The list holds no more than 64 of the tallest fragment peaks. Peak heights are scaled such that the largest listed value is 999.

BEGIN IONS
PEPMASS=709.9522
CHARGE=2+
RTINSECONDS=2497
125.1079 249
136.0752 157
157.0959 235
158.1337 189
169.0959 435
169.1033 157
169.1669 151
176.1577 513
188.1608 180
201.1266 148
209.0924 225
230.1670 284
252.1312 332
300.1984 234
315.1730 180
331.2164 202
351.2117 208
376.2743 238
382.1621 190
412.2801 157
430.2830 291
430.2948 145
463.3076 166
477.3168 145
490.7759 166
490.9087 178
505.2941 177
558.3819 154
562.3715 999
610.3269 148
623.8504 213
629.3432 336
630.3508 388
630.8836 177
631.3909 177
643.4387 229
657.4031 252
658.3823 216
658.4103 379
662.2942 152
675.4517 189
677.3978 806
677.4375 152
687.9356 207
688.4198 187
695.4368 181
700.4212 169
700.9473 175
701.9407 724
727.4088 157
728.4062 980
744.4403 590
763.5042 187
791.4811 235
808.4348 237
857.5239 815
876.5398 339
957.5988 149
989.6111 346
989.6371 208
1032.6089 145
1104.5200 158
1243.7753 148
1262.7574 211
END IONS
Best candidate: [TMT6plex]-TVLNSLVSK[TMT6plex]
Confidence: 99%
Monoisotopic mass: 1417.8910 Da; Error: -0.8 ppm; Share of listed intensity explained: 29%; Backbone bonds with an ion: 8 of 8; Protein: Anaphase promoting complex (APC) subunit 2 (HaLaN_04339, A0A699YJ12); Protein positions: 747-755; Precursor neutral mass: 1417.890 Da; Residues whose order the peaks leave open: none
Identified fragments: [(230.1670, "intact tag"), (331.2164, "b1"), (376.2743, "y1"), (430.2830, "b2"), (463.3076, "y2"), (562.3715, "y3"), (657.4031, "b4"), (675.4517, "y4"), (700.9473, "prec-H2O^2"), (727.4088, "b5-NH3"), (744.4403, "b5"), (857.5239, "b6"), (876.5398, "y6"), (989.6111, "y7")]

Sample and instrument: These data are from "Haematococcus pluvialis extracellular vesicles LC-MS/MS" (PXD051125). Sample conditions: organism: Haematococcus pluvialis; material: extracellular vesicles from culture medium; treatment: high light (350 µmol/m2/s) and sodium acetate (45 mM) stress; extract: exosome protein extraction kit, tryptic peptides; method: TMT labelling, HPLC fractionation, LC-MS/MS. Protease for the digest: trypsin.